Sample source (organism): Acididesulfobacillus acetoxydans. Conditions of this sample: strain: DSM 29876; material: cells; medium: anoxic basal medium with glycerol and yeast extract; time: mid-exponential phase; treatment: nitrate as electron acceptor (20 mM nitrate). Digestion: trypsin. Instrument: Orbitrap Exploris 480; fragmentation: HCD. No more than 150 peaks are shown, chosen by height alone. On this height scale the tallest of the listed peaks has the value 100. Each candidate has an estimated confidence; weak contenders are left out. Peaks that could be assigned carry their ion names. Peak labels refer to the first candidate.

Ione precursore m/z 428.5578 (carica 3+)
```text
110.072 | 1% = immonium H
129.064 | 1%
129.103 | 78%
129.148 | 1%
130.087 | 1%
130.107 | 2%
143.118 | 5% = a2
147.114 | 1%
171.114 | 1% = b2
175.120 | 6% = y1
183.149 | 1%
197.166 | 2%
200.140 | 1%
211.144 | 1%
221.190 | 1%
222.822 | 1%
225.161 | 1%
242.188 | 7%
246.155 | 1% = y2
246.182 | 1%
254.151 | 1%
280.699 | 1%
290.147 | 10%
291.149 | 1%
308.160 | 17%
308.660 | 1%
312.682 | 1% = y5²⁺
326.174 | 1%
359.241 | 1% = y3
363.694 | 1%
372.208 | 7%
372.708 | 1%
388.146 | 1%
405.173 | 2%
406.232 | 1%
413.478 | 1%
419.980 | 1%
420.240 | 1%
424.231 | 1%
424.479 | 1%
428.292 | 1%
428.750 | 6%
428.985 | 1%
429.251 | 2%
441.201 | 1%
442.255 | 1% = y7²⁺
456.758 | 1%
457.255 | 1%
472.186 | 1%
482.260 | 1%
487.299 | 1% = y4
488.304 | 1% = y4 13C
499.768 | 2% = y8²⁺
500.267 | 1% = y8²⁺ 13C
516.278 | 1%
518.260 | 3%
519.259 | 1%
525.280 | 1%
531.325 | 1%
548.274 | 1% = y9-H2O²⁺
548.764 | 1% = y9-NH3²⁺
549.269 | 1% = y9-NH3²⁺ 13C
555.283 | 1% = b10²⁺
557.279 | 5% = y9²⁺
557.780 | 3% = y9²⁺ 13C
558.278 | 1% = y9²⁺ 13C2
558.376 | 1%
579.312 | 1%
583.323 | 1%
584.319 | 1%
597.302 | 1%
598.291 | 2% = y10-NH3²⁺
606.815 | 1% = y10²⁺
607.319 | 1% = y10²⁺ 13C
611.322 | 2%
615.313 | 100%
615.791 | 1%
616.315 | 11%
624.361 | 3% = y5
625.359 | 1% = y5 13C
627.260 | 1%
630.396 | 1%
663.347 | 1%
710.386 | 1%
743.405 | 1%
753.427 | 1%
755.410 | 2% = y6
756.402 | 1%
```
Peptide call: AVDDKMHQIAR [good]
Theoretical neutral mass: 1282.6452 Da | Share of listed intensity explained: 12% | Bond coverage: 10 of 10 | Residues the ladder does not order: none
Likely co-fragmented peptide: IKPLDDR, charge 2, m/z 428.75; its peaks: b2 (242.188), y2 (290.147), y3 (405.173), y4 (518.260), y5 (615.313), y6 (743.405)